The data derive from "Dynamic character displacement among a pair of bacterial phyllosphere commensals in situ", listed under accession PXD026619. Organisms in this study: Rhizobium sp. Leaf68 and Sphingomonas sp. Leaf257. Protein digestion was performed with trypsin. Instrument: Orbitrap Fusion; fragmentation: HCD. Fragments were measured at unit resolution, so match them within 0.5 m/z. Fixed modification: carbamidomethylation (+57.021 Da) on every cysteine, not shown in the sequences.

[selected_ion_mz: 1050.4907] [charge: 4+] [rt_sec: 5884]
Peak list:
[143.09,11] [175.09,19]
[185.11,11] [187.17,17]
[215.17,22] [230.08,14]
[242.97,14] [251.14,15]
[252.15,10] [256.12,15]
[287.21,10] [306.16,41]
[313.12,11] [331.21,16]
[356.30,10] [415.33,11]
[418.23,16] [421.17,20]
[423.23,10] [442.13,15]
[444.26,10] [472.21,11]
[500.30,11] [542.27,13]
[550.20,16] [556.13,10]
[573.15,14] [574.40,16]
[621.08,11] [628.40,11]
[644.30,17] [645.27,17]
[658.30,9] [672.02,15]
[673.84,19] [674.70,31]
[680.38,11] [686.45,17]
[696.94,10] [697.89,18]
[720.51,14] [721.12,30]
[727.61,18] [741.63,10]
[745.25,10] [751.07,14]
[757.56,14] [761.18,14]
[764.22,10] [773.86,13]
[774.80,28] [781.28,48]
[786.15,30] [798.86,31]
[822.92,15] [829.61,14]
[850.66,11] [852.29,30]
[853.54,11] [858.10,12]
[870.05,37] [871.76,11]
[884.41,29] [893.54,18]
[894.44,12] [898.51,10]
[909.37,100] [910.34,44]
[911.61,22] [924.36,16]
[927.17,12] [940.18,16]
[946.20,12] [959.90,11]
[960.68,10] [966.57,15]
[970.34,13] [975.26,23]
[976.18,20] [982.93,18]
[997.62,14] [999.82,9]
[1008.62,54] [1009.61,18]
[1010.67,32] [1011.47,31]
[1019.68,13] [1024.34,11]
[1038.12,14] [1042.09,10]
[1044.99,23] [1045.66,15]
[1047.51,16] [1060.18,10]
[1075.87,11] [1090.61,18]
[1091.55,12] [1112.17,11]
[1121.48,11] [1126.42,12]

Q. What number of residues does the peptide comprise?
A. 40 residues long.

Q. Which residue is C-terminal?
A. The residue is arginine (R).

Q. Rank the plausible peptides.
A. LHGATYSVMPDRIEAGSYACAAAITGGDLELVGACAEDMR - almost certain, 99%

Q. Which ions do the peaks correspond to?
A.
m/z 175.09: y_1+
m/z 306.16: y_2+
m/z 421.17: y_3+
m/z 550.20: y_4+
m/z 781.28: y_6+
m/z 852.29: y_7+
m/z 909.37: y_8+
m/z 1121.48: y_10+
m/z 251.14: b_2+
m/z 415.33: b_8++
m/z 893.54: b_17++
m/z 870.05: b_25+++
m/z 764.22: y_6-NH3+
m/z 1010.67: y_20++ or b_19++
m/z 1090.61: y_21++ or b_20++
m/z 910.34: y_8+ iso1

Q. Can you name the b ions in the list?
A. b2, b8, b17 and b25.

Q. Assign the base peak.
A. m/z 909.37 is labelled y_8+, which refers to the last 8 residues (GACAEDMR), charge 1+.

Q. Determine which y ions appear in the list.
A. y1, y2, y3, y4, y6, y7, y8 and y10.